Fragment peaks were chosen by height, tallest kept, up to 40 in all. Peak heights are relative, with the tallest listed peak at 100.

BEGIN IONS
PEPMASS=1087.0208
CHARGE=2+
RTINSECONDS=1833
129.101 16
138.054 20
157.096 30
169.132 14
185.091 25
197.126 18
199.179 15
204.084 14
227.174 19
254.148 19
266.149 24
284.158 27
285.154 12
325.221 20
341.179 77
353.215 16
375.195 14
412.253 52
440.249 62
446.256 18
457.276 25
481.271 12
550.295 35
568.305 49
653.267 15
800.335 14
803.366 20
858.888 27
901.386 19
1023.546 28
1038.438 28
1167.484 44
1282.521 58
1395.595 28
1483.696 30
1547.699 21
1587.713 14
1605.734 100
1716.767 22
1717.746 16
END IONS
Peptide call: SPVGVQPILN(+0.98)EHTFC(+57.02)AGMSK
Probability correct: 99%
Alternatives: nothing close
PTMs: deamidation on N10 and carbamidomethylation on C15; Monoisotopic mass: 2172.0344 Da; Precursor error: -3.4 ppm; Share of listed intensity explained: 82%; Protein match: Haptoglobin (HP, P00738); Residues: 326-345; Measured neutral mass: 2172.027 Da
Explained peaks:
y14 1605.734
b4 341.179
b5 440.249
y11 1282.521
a5 412.253
b6 568.305
y10 1167.484
b6-H2O 550.295
a2 157.096
y9 1038.438
y12 1395.595
b3 284.158
y15-NH3++ 858.888
b2 185.091
b3-H2O 266.149
y15-NH3 1716.767
y14++ 803.366
internal IL 227.174
y8 901.386
internal PVG 254.148
internal PV 197.126
internal PVGV 353.215
y1-H2O 129.101
internal IL-CO 199.179
y6 653.267
y7 800.335
internal PV-CO 169.132
y14-H2O 1587.713
internal PVGVQ 481.271
internal GVQ 285.154

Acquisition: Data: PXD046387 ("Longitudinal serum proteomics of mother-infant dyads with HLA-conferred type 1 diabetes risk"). The biological source of the sample is Homo sapiens. Experimental condition: material: serum; clinical group: HLA-conferred type 1 diabetes risk; time: time of delivery. Digestion enzyme: trypsin. Instrument used: Q Exactive HF. Fragmentation used: HCD.